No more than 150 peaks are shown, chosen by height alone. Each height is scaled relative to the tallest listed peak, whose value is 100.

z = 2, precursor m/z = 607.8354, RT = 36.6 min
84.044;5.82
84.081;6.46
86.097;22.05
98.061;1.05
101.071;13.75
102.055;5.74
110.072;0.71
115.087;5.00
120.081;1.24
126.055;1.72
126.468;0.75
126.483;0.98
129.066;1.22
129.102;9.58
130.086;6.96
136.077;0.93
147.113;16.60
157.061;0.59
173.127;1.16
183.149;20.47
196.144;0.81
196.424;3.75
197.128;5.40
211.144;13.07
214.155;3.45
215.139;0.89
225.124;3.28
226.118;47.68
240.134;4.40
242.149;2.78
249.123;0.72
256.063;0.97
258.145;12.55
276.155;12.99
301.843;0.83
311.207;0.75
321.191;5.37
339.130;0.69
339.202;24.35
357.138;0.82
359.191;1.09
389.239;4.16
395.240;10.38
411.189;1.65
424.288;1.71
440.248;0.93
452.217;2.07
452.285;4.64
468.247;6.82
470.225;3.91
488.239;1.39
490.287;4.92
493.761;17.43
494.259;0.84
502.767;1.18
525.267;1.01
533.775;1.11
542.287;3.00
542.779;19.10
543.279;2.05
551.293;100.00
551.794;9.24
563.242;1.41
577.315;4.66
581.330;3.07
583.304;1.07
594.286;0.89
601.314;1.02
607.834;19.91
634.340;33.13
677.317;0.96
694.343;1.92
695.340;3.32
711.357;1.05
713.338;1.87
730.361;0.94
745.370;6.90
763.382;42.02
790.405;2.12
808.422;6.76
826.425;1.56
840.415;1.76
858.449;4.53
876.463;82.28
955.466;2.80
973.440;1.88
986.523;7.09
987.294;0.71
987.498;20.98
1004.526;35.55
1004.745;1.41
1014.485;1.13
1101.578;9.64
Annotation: 147.113 [y(1)], 276.155 [y(2)], 389.239 [y(3)], 490.287 [y(4)], 577.315 [y(5)], 634.340 [y(6)], 763.382 [y(7)], 876.463 [y(8)], 1004.526 [y(9)], 502.767 [y(9)++], 1101.578 [y(10)], 551.293 [y(10)++], 211.144 [b(2)], 339.202 [b(3)], 452.285 [b(4)], 581.330 [b(5)], 826.425 [b(8)], 129.102 [y(1)-H2O], 130.086 [y(1)-NH3], 258.145 [y(2)-H2O], 745.370 [y(7)-H2O], 858.449 [y(8)-H2O], 986.523 [y(9)-H2O], 987.498 [y(9)-NH3], 493.761 [y(9)-H2O++], 542.287 [y(10)-H2O++], 542.779 [y(10)-NH3++], 321.191 [b(3)-H2O], 808.422 [b(8)-H2O], 183.149 [a(2)], 311.207 [a(3)], 424.288 [a(4)], 607.834 [precursor++], 197.128 [TI-H2O internal], 214.155 [QL-CO internal], 215.139 [TI internal], 226.118 [PQ internal], 242.149 [QL internal], 359.191 [GSTI internal], 468.247 [PQLE internal], 525.267 [PQLEG internal], 84.044 [Imm-E-H2O], 84.081 [Imm-K-NH3], 86.097 [Imm-L/I], 101.071 [Imm-Q], 102.055 [Imm-E], 494.259 [y(9)-H2O++ isotope], 543.279 [y(10)-NH3++ isotope], 551.794 [y(10)++ isotope]
Putative IDs:
- LPQLEGSTIEK [99%]
PTMs: none
Chemical formula: C53H91N13O19
Monoisotopic mass: 1213.6554 Da
Share of listed intensity explained: 90%
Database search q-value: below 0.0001
From protein: Transketolase (SMACR_04018, A0A8S8ZPE7)
Cleavage: one end was not made by the enzyme
Stretches of unproven order: none

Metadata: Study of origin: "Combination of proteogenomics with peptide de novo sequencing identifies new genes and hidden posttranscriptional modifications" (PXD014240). Organism: Sordaria macrospora. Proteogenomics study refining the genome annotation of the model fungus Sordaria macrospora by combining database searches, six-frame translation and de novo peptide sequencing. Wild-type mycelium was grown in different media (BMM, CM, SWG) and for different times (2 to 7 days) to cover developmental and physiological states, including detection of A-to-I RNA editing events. Sample details: strain: R19027 (wild type); genotype: wild type; genome: PRJNA391581; material: mycelium; time: 7 days; medium: BMM liquid medium; method: trypsin digestion, pH 8. The protease here was trypsin.